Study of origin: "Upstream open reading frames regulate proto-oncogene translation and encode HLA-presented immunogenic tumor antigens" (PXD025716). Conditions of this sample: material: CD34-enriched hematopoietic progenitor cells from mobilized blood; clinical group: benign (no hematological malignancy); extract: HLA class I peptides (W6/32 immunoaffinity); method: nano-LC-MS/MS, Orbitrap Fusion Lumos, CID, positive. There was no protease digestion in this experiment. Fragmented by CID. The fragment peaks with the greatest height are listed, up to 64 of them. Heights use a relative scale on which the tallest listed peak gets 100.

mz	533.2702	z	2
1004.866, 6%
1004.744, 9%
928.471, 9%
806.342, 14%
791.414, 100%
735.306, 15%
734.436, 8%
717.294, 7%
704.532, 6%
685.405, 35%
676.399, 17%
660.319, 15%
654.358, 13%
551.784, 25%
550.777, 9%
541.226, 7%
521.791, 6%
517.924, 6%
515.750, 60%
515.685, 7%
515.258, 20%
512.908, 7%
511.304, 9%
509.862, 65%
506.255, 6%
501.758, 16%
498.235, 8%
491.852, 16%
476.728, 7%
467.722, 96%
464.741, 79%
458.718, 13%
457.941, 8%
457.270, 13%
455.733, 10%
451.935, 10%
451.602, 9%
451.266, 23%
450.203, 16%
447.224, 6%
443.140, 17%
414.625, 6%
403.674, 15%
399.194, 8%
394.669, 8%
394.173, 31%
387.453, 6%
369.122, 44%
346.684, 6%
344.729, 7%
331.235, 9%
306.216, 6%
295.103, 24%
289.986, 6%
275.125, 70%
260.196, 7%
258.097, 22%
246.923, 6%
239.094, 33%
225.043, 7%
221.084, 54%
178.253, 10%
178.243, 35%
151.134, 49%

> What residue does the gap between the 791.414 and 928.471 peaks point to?
Difference 137.057, in line with histidine (H) (residue mass 137.059).

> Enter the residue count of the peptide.
Peptide length = 9 residues.

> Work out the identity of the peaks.
| m/z | ion |
|---|---|
| 260.196 | y2 |
| 275.125 | b2 |
| 331.235 | y3 |
| 394.173 | b3-H2O |
| 394.669 | b7-H2O^2 |
| 403.674 | b7^2 |
| 451.266 | y4-NH3 |
| 455.733 | y8-H2O^2 |
| 458.718 | b8-H2O^2 |
| 464.741 | y8^2 |
| 467.722 | b8^2 |
| 541.226 | b4 |
| 654.358 | y6 |
| 717.294 | b6-H2O |
| 735.306 | b6 |
| 791.414 | y7 |
| 806.342 | b7 |
| 928.471 | y8 |

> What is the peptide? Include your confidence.
HHHEGHAKL, confident

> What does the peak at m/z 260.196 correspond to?
m/z 260.196 is due to y2, that is, the last 2 residues (KL), charge 1+.

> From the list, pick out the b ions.
b2, b4, b6, b7 and b8.